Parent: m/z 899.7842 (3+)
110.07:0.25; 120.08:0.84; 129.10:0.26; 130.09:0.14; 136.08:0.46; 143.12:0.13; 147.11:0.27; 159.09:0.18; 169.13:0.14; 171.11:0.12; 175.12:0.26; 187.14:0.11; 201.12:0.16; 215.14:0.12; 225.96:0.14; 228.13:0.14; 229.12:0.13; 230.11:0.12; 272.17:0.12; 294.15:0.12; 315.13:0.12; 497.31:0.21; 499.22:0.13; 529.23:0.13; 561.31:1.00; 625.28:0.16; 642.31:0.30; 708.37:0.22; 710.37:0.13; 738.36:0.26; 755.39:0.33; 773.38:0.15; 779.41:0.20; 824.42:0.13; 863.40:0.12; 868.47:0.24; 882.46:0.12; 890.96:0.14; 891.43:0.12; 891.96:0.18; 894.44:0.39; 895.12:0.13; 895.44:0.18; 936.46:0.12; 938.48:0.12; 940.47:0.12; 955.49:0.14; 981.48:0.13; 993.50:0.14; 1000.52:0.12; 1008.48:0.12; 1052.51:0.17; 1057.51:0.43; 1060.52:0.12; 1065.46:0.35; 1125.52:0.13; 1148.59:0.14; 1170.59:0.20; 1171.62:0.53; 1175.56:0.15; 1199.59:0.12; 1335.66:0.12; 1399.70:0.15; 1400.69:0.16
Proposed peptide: LDNEAVLLSGSAQTQLYDAFPGLM(+15.99)K - almost certain
PTMs: oxidation on M24 | Calculated monoisotopic mass: 2696.3367 Da | Bonds covered: 14 of 24 | Observed mass: 2696.331 Da | Order taken from the database: L1-D2, N3-V6, G10-A12, Q13-T14, Q15-L16, P21-L23
Fragment annotation: {"120.08": "imm(F)", "129.10": "y_1-H2O", "130.09": "y_1-NH3", "136.08": "imm(Y)", "143.12": "int AV-CO", "147.11": "y_1", "171.11": "int AV", "201.12": "a_2", "229.12": "b_2", "230.11": "int QT", "294.15": "y_2", "315.13": "int NEA", "497.31": "y_5-CH4SO", "561.31": "y_5", "625.28": "b_6-NH3", "642.31": "b_6", "708.37": "y_6", "738.36": "b_7-NH3", "755.39": "b_7", "779.41": "y_7", "863.40": "y_16-NH3²⁺", "868.47": "b_8", "894.44": "y_8", "938.48": "b_9-NH3", "955.49": "b_9", "993.50": "y_9-CH4SO", "1057.51": "y_9", "1170.59": "b_12", "1399.70": "b_14", "1400.69": "b_14 M+1"}

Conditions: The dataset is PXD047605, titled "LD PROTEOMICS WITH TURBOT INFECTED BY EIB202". Species sampled: Scophthalmus maximus. Sample conditions: material: liver lipid droplets; time: 48 hours post-injection; treatment: PBS injection (control). Enzymatic digestion was performed using trypsin. Precursors were fragmented using HCD; instrument: Q Exactive HF.